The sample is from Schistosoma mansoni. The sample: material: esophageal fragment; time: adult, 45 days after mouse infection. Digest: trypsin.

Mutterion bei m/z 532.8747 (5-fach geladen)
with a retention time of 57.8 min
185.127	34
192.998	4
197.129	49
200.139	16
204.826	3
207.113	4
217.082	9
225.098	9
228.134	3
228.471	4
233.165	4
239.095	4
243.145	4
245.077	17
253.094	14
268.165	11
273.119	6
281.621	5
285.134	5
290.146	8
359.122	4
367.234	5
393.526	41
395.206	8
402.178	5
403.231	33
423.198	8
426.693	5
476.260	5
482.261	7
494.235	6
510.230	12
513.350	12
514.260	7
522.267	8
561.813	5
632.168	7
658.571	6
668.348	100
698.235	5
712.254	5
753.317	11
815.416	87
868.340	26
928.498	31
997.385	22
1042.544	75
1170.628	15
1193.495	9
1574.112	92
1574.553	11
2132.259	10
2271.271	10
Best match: AIPVAVDHSNEDEIKNLFHQIDR (strong, 90%)
Mods: none
Calculated mass: 2659.3354 Da
Precursor error: +0.6 ppm
Matched intensity: 62%
Backbone bonds with an ion: 8 of 22
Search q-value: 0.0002
From protein: Dehydrogenase/reductase SDR family member 1 (A0A5K4F1L1)
Taxon: Schistosoma mansoni
Precursor neutral mass: 2659.337 Da
Fragment ions:
y2	290.146
y3	403.231
y5	668.348
y6	815.416
y7	928.498
y8	1042.544
y9	1170.628
b2	185.127
y2-NH3	273.119
y4-NH3	514.260
internal PV	197.129
internal NL-CO	200.139
internal ED-CO	217.082
internal HS	225.098
internal NL	228.134
internal KN	243.145
internal ED	245.077
internal DH	253.094
internal PVA	268.165
internal FH	285.134
internal NED	359.122
internal PVAV	367.234
internal AVDH	423.198
internal PVAVD	482.261
internal HQID	494.235